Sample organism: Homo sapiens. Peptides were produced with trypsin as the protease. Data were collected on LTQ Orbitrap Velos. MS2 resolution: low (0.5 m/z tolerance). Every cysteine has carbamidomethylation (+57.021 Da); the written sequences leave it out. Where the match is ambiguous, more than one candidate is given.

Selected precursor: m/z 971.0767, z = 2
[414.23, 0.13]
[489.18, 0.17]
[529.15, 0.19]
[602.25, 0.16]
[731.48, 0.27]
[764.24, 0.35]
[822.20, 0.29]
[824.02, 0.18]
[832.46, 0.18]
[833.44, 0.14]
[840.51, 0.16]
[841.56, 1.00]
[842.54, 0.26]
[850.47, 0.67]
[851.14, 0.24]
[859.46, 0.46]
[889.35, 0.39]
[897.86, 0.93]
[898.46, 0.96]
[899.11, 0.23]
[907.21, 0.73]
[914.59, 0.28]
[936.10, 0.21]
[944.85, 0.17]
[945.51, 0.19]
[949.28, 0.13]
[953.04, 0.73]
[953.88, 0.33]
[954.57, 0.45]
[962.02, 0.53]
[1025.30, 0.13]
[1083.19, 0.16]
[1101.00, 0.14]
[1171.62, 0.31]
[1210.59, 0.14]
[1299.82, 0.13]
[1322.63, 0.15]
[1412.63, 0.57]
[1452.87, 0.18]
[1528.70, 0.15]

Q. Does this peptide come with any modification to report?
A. No, none.

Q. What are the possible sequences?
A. LKGDDLQAIKKELTQIK
ID confidence: 0.99
Other candidates: none

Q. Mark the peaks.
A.
b4: 414.23
y4: 489.18
b5: 529.15
y5: 602.25
y6: 731.48
y14²⁺: 822.20
b8 or b15²⁺: 841.56
y15²⁺: 850.47
y7: 859.46
y16²⁺: 914.59
b9: 954.57
precursor-H2O²⁺: 962.02
y10: 1171.62
b11: 1210.59
y11: 1299.82
b12-NH3: 1322.63
y12: 1412.63
b13: 1452.87

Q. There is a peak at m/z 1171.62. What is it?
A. m/z 1171.62 = y10; the last 10 residues (AIKKELTQIK), charge 1+.

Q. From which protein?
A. Heterogeneous nuclear ribonucleoproteins C1/C2 (HNRNPC, P07910), residues 188 to 204.

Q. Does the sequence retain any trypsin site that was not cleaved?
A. Yes, 3: after K2, K10 and K11.